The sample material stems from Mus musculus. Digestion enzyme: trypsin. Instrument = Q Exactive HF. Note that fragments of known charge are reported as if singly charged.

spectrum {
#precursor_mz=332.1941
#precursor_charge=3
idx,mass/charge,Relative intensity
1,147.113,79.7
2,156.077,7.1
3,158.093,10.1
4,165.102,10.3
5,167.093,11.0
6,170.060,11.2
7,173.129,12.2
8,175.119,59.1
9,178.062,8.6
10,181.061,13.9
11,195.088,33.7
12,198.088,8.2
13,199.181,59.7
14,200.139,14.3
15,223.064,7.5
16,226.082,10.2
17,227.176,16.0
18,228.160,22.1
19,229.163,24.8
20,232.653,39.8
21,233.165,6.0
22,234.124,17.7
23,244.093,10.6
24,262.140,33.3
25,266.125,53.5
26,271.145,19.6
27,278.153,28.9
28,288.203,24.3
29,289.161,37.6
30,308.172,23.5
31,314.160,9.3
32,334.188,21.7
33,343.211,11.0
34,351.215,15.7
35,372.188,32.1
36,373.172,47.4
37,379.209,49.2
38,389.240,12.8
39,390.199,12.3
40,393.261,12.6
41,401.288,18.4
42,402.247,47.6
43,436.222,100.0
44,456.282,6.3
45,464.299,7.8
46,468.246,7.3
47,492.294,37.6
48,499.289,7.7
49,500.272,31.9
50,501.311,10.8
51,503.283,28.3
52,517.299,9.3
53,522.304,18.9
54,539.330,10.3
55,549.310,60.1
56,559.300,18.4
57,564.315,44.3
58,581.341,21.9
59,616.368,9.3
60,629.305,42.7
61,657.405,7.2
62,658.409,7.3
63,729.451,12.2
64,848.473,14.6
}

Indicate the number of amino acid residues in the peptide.
9 residues long.

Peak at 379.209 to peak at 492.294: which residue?
Peak-to-peak difference 113.085; matches leucine or isoleucine (L/I), residue mass 113.084.

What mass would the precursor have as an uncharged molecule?
993.560 Da, from (m/z − 1.00728) × 3.

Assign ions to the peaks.
147.11 y1; 262.14 y2; 390.20 y3; 503.28 y4; 616.37 y5; 729.45 y6; 266.13 b3; 379.21 b4; 492.29 b5; 372.19 y3-H2O; 373.17 y3-NH3; 351.22 a4; 464.30 a5; 308.17 GHL internal

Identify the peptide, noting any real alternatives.
AGHLILQDK
Confidence: 99%

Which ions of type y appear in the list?
y1, y2, y3, y4, y5 and y6.

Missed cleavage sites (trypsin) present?
Missed cleavages: none.

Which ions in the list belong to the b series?
b3, b4 and b5.